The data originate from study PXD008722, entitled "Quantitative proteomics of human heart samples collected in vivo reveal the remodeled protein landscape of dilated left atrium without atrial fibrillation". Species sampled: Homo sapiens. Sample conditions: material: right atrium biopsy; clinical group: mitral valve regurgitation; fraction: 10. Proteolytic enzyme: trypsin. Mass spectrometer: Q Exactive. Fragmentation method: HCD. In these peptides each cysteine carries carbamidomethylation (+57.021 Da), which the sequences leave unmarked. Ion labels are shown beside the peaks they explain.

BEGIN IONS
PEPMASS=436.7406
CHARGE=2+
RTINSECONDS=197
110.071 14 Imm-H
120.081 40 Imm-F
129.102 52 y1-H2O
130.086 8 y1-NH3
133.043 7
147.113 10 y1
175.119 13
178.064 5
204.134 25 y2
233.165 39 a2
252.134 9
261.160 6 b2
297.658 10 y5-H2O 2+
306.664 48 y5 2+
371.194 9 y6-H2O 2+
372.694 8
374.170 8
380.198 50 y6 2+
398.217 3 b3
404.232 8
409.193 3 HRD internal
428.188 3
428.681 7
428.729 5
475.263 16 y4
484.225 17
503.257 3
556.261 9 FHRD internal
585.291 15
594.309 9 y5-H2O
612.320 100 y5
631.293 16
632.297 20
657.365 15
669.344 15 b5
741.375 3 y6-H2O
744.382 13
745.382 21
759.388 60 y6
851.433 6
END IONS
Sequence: IFHRDGK
How sure: 99%
Mass error: +0.2 ppm
Cleavages seen: 5 of 6
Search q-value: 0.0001
Order not fixed by the main ion series: R4-D5